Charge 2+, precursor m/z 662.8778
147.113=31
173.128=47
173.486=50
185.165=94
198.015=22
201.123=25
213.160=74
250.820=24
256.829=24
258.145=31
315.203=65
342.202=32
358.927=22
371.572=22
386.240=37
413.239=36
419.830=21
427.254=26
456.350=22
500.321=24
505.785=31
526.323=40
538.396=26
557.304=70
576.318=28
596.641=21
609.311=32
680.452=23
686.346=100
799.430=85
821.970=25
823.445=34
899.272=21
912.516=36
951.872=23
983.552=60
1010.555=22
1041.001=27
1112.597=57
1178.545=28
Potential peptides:
1) VLEALLEGNAPAK, 0.99
Formula: C59H101N15O19
Error: +0.9 ppm
Explained intensity: 59%
Bond coverage: 9 of 12
Source protein: Uncharacterized protein (CHLRE_16g649600v5, A8J9J7)
Position in protein: 577-589
Species: Chlamydomonas reinhardtii
Neutral mass: 1323.741 Da
Peak assignments: y(1) = 147.113; a(2) = 185.165; y(2)-17 = 201.123; b(2) = 213.160; y(3) = 315.203; b(3) = 342.202; y(4) = 386.240; b(4) = 413.239; int LEAL = 427.254; b(5) = 526.323; y(6) = 557.304; y(7) = 686.346; y(8) = 799.430; y(9) = 912.516; y(10) = 983.552; b(10) = 1010.555; y(11) = 1112.597

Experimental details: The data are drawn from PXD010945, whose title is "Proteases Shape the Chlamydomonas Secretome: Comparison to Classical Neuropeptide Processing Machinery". In terms of species, the sample is from Chlamydomonas reinhardtii. Sample details: material: soluble secretome of mating gametes; extract: SDS-PAGE gel slice, tryptic digest. Digestion of the proteins employed trypsin. Data were collected on Orbitrap Fusion.